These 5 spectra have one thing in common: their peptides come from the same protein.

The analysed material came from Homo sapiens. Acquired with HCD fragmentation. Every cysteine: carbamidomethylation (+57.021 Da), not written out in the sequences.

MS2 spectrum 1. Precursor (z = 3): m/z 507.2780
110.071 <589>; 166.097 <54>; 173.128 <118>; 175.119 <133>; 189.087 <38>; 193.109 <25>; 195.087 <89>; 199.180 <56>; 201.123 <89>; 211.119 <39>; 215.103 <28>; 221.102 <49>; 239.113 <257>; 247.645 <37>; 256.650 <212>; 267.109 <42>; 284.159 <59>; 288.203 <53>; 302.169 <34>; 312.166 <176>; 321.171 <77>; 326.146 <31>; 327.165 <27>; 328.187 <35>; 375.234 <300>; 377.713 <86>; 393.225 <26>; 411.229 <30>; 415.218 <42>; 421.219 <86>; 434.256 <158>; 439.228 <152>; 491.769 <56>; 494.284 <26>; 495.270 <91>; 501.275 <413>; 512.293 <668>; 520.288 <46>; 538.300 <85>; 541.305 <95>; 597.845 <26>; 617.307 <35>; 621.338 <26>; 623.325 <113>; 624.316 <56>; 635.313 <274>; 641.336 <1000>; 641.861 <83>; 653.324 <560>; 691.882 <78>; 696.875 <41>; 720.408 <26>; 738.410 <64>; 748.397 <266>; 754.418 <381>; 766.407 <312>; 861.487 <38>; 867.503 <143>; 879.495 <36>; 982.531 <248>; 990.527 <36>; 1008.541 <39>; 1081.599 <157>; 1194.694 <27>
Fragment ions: 641.336 y5, 512.293 y4, 110.071 immonium H, 653.324 b6, 501.275 precursor-18^3, 754.418 y6, 766.407 b7, 375.234 y3, 635.313 b6-18, 748.397 b7-18, 239.113 b2, 982.531 y8, 256.650 y4^2, 312.166 y5-18^2, 434.256 y7^2, 1081.599 y9, 439.228 b4, 867.503 y7, 175.119 y1, 173.128 int(SI-28), 623.325 y5-18, 541.305 y9^2, 495.270 y4-17, 201.123 int(SI), 377.713 y6^2, 421.219 b4-18, 538.300 b5, 691.882 y12^2, 321.171 y5^2, 738.410 a7, 284.159 int(TSI-18), 491.769 y8^2, 288.203 y2, 221.102 b2-18, 520.288 b5-18, 415.218 int(SIVD), 267.109 int(EH), 211.119 a2, 1008.541 b9, 189.087 int(TS), 861.487 b8-18, 247.645 y4-18^2, 879.495 b8, 990.527 b9-18, 328.187 int(IVD), 302.169 int(TSI), 326.146 b3, 215.103 int(VD), 327.165 b6^2, 494.284 y4-18, 597.845 y10^2
Leading candidate: HTSIVDLIEHSIR
Certainty: 0.99

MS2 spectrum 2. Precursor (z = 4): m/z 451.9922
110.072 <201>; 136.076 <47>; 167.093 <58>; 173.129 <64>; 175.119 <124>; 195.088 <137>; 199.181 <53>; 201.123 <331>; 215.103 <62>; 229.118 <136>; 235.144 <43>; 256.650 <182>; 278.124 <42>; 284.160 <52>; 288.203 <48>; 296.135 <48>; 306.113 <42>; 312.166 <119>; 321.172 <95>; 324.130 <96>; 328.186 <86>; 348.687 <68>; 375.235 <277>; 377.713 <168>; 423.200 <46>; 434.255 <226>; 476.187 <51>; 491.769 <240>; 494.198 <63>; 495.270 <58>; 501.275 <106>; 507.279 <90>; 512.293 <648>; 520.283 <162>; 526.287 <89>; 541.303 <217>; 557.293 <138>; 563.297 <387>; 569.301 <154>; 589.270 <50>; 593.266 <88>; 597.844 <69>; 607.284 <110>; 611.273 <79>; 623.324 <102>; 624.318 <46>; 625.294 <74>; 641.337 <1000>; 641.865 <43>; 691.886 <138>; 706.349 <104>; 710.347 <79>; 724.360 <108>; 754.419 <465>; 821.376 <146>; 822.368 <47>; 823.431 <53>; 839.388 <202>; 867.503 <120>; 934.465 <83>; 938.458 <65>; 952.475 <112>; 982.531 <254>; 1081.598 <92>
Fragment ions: 641.337 y5, 512.293 y4, 754.419 y6, 201.123 a2, 375.235 y3, 982.531 y8, 491.769 y8^2, 434.255 y7^2, 541.303 y9^2, 110.072 immonium H, 256.650 y4^2, 377.713 y6^2, 569.301 y15^3, 691.886 y12^2, 195.088 int(GH), 229.118 b2, 175.119 y1, 867.503 y7, 312.166 y5-18^2, 724.360 b7, 706.349 b7-18, 623.324 y5-18, 324.130 int(EGH), 321.172 y5^2, 1081.598 y9, 507.279 y13^3, 526.287 y14^3, 593.266 b6-18, 328.186 int(IVD), 611.273 b6, 597.844 y10^2, 938.458 b9, 215.103 int(VD), 495.270 y4-17, 167.093 int(GH-28), 823.431 b8, 296.135 int(GHT), 288.203 y2, 423.200 b4, 278.124 int(GHT-18)
Leading candidate: VEGHTSIVDLIEHSIR
Certainty: 0.99

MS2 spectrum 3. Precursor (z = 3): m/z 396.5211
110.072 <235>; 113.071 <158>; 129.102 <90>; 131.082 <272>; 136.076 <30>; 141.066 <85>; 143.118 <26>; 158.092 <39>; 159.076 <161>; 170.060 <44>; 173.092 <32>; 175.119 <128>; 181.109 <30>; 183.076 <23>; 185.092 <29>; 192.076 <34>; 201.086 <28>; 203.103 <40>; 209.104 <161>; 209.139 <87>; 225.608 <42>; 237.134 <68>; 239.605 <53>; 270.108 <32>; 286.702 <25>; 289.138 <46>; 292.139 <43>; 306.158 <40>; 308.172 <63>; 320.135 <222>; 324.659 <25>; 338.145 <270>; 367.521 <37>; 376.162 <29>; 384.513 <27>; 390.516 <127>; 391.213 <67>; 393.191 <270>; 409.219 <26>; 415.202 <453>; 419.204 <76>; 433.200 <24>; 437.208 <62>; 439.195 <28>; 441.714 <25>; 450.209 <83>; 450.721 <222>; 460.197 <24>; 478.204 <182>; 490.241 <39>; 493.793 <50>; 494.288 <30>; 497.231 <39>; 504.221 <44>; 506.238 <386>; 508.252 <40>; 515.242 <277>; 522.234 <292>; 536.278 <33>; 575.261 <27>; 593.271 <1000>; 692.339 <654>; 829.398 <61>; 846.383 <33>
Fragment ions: 593.271 y5, 692.339 y6, 415.202 y7^2, 506.238 y9-18^2, 522.234 y4, 515.242 y9^2, 131.082 a2, 393.191 y3, 338.145 int(EAH), 110.072 immonium H, 320.135 int(EAH-18), 450.721 y8^2, 478.204 b5-18, 159.076 b2, 209.104 int(AH), 175.119 y1, 390.516 precursor-18^3, 209.139 int(HV-28), 141.066 b2-18, 237.134 int(HV), 308.172 int(AHV), 829.398 y7, 239.605 b5-18^2, 504.221 y4-18, 306.158 y2, 158.092 y1-17, 270.108 b3-18, 173.092 int(EA-28), 181.109 int(AH-28), 376.162 y3-17, 201.086 int(EA), 439.195 int(TEAH), 575.261 y5-18, 441.714 y8-18^2, 324.659 b7-18^2, 183.076 int(EA-18)
Leading candidate: GTEAHVAESMR
Certainty: 0.99

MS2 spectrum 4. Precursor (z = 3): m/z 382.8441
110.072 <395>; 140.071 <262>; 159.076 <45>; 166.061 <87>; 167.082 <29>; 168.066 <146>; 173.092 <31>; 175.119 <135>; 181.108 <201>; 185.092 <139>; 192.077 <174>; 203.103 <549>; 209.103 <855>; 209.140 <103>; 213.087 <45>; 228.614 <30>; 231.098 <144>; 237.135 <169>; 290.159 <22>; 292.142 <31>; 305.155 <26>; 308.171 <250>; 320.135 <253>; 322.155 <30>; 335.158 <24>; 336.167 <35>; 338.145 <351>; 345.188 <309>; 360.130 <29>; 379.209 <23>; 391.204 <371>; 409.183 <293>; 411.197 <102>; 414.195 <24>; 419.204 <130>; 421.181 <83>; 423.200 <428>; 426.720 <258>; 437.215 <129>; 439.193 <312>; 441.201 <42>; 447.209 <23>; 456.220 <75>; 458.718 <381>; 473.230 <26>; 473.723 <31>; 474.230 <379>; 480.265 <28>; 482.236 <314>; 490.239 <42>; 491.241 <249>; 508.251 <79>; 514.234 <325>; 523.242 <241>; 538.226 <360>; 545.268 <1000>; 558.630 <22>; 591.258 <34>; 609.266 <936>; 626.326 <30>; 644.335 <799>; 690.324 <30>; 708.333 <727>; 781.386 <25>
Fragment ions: 545.268 y5-64, 609.266 y5, 209.103 int(AH), 644.335 y6-64, 708.333 y6, 203.103 a2, 423.200 y7^2, 110.072 immonium H, 458.718 y8^2, 474.230 y4-64, 391.204 y7-64^2, 538.226 y4, 338.145 int(EAH), 514.234 y9-18^2, 439.193 b4, 345.188 y3-64, 409.183 y3, 426.720 y8-64^2, 320.135 int(EAH-18), 308.171 int(AHV), 491.241 y9-64^2, 523.242 y9^2, 181.108 int(AH-28), 237.135 int(HV), 231.098 b2, 175.119 y1, 437.215 int(EAHV), 209.140 int(HV-28), 411.197 a4, 421.181 b4-18, 213.087 b2-18, 591.258 y5-18, 690.324 y6-18, 322.155 y2, 305.155 b6^2, 414.195 y7-18^2, 379.209 int(AHVA)
Leading candidate: TEAHVAESM(ox)R
Certainty: 0.99

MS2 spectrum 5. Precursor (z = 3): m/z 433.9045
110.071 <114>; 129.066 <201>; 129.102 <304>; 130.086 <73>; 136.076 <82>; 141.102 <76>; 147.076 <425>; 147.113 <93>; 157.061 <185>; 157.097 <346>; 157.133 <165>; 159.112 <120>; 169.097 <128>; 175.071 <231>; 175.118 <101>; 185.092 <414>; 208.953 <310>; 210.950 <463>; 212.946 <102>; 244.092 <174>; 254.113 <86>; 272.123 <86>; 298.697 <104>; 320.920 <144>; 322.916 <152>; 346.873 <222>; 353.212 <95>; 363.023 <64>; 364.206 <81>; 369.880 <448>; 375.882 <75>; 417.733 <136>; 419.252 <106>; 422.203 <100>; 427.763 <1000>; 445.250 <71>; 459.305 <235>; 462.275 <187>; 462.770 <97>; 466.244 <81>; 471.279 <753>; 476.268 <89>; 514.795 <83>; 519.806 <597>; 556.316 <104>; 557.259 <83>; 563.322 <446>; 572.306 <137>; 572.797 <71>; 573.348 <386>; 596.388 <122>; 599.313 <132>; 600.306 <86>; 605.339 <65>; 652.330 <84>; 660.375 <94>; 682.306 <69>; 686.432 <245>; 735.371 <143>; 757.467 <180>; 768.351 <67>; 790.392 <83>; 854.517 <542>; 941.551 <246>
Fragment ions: 427.763 y8^2, 471.279 y9^2, 519.806 y10^2, 854.517 y8, 563.322 y11^2, 147.076 a2, 185.092 int(SP), 573.348 y5, 157.097 int(GV), 129.102 y1-18, 941.551 y9, 686.432 y6, 459.305 y4, 175.071 b2, 346.873 y10^3, 462.275 y9-18^2, 157.061 b2-18, 757.467 y7, 244.092 b3-18, 169.097 int(PA), 419.252 y8-17^2, 556.316 y5-17, 462.770 y9-17^2, 147.113 y1, 272.123 int(SSP), 254.113 int(SSP-18), 141.102 int(PA-28), 375.882 y11^3, 130.086 y1-17
Leading candidate: SSSPSPALNGVRK
Certainty: 0.99

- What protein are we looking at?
  Suppressor of cytokine signaling 6 (SOCS6, O14544).

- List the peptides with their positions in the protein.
  SSSPSPALNGVRK (161-173), GTEAHVAESMR (331-341), TEAHVAESMR (332-341), VEGHTSIVDLIEHSIR (448-463), HTSIVDLIEHSIR (451-463).

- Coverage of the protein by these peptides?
  40 of its 535 residues (7%).